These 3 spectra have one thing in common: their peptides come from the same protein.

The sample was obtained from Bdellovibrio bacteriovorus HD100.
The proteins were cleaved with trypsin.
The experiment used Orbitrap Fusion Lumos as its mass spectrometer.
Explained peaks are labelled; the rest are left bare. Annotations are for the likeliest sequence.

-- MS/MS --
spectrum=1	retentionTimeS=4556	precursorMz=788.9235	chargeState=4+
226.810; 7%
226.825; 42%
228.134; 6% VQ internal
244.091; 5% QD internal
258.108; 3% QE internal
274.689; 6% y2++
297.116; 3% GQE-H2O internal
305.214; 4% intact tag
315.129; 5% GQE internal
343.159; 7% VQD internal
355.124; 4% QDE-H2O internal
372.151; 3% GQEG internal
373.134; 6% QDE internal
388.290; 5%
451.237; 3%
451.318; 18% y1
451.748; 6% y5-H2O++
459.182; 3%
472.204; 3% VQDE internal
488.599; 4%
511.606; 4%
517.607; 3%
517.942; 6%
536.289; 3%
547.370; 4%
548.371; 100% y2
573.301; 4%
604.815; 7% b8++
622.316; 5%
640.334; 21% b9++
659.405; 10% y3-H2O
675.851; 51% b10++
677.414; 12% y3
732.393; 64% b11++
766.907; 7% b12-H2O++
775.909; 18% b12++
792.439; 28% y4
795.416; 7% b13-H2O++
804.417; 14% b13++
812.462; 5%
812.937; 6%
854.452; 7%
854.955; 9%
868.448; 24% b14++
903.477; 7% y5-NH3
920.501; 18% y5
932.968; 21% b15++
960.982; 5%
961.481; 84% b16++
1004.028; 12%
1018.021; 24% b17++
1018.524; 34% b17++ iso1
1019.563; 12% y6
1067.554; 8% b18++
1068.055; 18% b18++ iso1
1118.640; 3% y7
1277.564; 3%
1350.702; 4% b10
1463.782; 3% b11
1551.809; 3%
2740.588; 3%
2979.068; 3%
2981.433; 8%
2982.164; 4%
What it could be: {"(tmtpro)-SVSRDEVMAALSGQEGIVVQDEPK(tmtpro)": "99%"}

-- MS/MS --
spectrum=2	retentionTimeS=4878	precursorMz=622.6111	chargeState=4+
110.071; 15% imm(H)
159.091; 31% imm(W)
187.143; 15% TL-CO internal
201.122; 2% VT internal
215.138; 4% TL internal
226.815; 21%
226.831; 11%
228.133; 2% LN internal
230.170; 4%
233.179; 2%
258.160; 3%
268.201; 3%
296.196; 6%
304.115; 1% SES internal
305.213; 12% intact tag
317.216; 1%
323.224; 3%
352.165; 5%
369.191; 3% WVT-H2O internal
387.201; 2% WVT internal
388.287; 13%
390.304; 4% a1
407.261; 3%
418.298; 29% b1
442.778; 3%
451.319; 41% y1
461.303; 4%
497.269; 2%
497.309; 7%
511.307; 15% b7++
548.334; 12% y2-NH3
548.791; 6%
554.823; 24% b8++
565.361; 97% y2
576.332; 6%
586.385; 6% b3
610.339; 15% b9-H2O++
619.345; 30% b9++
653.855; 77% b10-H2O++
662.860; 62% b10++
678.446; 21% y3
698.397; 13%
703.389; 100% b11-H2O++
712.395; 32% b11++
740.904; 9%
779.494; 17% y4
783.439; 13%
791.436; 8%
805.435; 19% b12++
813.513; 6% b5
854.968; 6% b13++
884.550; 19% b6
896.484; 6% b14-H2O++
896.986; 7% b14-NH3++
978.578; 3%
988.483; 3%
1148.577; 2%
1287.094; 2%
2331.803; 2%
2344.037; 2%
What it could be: {"(tmtpro)-IPALNAHSESVWVTLNK(tmtpro)": "99%"}

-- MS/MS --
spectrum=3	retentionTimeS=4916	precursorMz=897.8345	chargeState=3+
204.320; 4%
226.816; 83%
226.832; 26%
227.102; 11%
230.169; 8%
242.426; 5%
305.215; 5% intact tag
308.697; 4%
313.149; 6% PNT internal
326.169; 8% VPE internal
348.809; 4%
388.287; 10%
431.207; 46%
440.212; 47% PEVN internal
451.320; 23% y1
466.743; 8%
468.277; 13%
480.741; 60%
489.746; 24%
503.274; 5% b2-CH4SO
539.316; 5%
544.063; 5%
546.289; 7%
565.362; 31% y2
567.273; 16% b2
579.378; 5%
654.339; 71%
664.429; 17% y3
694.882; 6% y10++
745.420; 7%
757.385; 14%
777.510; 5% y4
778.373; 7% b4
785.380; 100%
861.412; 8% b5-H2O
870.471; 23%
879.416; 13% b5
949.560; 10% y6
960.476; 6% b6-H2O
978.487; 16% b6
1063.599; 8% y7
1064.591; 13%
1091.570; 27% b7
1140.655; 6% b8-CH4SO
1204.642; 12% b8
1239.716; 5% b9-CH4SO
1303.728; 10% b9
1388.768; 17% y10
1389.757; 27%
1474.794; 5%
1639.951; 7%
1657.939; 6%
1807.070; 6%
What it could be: {"(tmtpro)-M(ox)DPNTVLIVPEVNGDLVNK(tmtpro)": "99%"}

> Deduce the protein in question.
Aspartate-semialdehyde dehydrogenase (asd, Q6MQI2).

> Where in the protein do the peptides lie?
MDPNTVLIVPEVNGDLVNK (93-111), IPALNAHSESVWVTLNK (228-244), SVSRDEVMAALSGQEGIVVQDEPK (245-268).

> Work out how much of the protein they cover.
18%, that is 60 of 326 residues.